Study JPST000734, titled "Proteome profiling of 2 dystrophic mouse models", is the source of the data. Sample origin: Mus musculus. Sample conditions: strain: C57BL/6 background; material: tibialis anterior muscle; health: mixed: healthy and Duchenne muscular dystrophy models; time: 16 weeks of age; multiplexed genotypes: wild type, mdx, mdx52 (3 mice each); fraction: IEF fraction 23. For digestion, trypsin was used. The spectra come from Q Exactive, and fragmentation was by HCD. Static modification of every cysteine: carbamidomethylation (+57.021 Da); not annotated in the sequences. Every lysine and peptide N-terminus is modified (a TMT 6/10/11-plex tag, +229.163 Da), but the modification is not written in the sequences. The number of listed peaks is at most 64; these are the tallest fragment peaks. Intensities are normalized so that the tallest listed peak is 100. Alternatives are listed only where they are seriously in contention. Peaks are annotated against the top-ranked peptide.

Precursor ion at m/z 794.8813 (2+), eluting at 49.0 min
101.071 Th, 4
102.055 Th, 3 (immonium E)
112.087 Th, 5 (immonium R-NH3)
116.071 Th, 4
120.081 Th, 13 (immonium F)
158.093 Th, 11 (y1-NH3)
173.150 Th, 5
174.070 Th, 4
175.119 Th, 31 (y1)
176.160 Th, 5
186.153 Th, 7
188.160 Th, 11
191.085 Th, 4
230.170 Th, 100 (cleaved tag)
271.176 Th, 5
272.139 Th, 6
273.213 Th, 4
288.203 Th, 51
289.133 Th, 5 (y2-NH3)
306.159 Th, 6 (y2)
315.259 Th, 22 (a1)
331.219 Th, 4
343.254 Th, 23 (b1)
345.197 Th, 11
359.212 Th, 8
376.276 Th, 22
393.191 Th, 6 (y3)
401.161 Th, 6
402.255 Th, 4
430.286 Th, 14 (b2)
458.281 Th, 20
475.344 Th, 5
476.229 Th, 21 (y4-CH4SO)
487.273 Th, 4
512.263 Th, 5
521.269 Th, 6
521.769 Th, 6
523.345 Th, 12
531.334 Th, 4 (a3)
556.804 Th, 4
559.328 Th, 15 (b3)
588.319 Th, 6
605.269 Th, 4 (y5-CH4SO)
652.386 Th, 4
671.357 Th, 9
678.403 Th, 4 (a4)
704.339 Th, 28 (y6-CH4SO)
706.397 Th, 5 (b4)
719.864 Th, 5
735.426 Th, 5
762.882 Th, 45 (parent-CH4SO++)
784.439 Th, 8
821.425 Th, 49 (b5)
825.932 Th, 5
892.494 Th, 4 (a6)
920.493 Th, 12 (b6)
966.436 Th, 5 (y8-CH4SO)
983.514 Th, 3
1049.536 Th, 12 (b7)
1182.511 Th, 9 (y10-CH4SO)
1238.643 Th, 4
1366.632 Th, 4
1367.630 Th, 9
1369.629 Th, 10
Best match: LSEFDVEM[Oxidation]SMR
Certainty: 99%
Lower-ranked matches: n/a
Mods: oxidation on M8
Source protein: Thimet oligopeptidase (Thop1, Q8C1A5)
Location: 105-115
Organism: Mus musculus
Order not shown by the fragments: none